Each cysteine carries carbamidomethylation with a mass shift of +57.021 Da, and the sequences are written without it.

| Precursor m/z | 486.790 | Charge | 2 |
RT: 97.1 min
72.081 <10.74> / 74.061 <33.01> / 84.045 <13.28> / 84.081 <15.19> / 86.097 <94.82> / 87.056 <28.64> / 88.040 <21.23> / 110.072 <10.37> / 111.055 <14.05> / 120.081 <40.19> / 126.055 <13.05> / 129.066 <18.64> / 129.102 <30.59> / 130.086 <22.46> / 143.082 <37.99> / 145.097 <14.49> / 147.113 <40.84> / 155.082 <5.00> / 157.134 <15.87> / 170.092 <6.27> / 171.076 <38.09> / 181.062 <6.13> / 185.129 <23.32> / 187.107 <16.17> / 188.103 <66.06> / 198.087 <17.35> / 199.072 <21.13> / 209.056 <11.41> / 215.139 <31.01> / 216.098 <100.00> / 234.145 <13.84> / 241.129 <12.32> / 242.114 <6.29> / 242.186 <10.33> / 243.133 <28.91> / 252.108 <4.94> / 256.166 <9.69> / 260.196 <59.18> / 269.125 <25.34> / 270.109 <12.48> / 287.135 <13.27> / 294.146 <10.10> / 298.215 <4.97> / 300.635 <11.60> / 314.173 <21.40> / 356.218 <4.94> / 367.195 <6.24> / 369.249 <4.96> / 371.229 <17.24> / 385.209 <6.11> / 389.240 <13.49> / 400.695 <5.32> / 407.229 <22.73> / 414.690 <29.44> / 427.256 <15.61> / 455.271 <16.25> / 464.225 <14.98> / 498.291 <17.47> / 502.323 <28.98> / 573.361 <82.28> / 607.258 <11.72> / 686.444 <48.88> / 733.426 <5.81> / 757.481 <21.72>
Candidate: NTAIALELK
Assignment confidence: very high, 99%
Also possible: nothing close
Modified residues: none
Chemical formula: C43H77N11O14
Bond coverage: 7 of 8
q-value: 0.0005
Source protein: Putative phosphate permease HP_1491 (HP_1491, O26024)
Residues: 472-480
Observed mass: 971.565 Da
Residues whose order the peaks leave open: N1-T2
Annotation: 147.11 -> y1; 260.20 -> y2; 389.24 -> y3; 502.32 -> y4; 573.36 -> y5; 686.44 -> y6; 757.48 -> y7; 216.10 -> b2; 287.14 -> b3; 129.10 -> y1-H2O; 130.09 -> y1-NH3; 242.19 -> y2-H2O; 371.23 -> y3-H2O; 198.09 -> b2-H2O; 199.07 -> b2-NH3; 269.13 -> b3-H2O; 270.11 -> b3-NH3; 87.06 -> a1; 188.10 -> a2; 157.13 -> internal-AI-CO; 185.13 -> internal-AI; 215.14 -> internal-LE-CO; 243.13 -> internal-LE; 256.17 -> internal-AIA; 298.22 -> internal-IAL; 314.17 -> internal-ALE; 356.22 -> internal-LEL; 369.25 -> internal-AIAL; 427.26 -> internal-IALE; 74.06 -> T immonium; 84.05 -> E-H2O immonium; 84.08 -> K-NH3 immonium; 86.10 -> L/I immonium

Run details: Recorded for this sample: organism: Helicobacter pylori. The digestion used trypsin.